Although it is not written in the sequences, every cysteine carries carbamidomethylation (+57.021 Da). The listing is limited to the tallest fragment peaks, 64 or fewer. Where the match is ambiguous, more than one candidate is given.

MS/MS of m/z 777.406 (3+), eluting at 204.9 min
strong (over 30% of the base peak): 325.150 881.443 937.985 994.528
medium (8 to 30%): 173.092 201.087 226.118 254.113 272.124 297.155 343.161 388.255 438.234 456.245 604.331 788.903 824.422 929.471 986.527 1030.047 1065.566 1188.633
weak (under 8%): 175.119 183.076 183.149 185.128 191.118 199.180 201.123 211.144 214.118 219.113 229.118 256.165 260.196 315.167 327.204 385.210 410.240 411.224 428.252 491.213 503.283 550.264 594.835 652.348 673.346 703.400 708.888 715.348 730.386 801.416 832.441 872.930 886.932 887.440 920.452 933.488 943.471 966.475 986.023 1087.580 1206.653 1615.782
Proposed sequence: EAAALLNACLDRVTEVTDQLK
Probability correct: 0.99
Modifications: only the fixed ones; Chemical formula: C98H168N28O35S; Intensity explained: 79%; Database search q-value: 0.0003; Neutral mass: 2329.196 Da; Stretches of unproven order: E1-A2, R12-V13, L20-K21
Peak labels: {"y2 +LK": 260.20, "y3 +Q": 388.26, "y4 +D": 503.28, "y5 +T": 604.33, "y6 +V": 703.40, "y7 +E": 832.44, "y8 +T": 933.49, "y10²⁺ +RV": 594.84, "y11²⁺ +D": 652.35, "y12²⁺ +L": 708.89, "y13²⁺ +C": 788.90, "y14²⁺ +A": 824.42, "y15²⁺ +N": 881.44, "y16²⁺ +L": 937.99, "y17²⁺ +L": 994.53, "y18²⁺ +A": 1030.05, "y19²⁺ +A": 1065.57, "b2 +EA": 201.09, "b3 +A": 272.12, "b4 +A": 343.16, "b5 +L": 456.25, "y15-NH3²⁺": 872.93, "y16-NH3²⁺": 929.47, "y17-NH3²⁺": 986.02, "b2-H2O": 183.08, "b3-H2O": 254.11, "b4-H2O": 325.15, "b5-H2O": 438.23, "a2": 173.09, "a4": 315.17, "a5": 428.25, "internal AL": 185.13, "internal VT": 201.12, "internal AAA": 214.12, "internal LD": 229.12, "internal AAL": 256.17, "internal AAAL": 327.20}

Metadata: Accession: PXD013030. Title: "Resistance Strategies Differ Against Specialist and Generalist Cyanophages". Experimental condition: organism: Synechococcus; treatment: cyanophage infection. The enzyme used for digestion was trypsin. The instrument in this experiment was Q Exactive; ions were fragmented by HCD.